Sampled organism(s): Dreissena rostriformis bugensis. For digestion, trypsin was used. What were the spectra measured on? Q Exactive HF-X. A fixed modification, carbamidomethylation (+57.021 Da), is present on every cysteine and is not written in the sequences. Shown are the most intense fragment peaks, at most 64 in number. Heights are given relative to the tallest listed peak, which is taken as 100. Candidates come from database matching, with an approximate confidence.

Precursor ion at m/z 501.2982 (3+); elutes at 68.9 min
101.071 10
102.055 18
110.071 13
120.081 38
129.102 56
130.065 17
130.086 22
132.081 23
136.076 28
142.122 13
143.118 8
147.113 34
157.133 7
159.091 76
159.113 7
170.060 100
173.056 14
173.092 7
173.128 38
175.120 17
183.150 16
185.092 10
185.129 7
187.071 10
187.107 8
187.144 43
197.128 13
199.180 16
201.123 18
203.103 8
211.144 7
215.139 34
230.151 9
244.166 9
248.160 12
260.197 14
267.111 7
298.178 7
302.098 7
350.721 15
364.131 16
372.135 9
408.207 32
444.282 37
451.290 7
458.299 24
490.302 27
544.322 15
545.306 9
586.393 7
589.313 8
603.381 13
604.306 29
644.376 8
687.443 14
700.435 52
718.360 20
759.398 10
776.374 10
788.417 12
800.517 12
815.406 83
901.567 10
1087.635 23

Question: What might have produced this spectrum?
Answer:
1. ITTVGETLTKPLTK [secure, 99%]

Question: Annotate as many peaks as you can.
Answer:
mz,ion
102.055,imm E
129.102,y1-H2O
130.086,y1-NH3
147.113,y1
187.144,a2
197.128,b2-H2O
215.139,b2
230.151,y2-H2O
248.160,y2
298.178,b3-H2O
444.282,int TLTK
451.290,y8++
458.299,y4
544.322,y10++
586.393,y5
644.376,y12++
687.443,y6
800.517,y7
901.567,y8
1087.635,y10

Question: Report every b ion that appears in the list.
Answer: b2.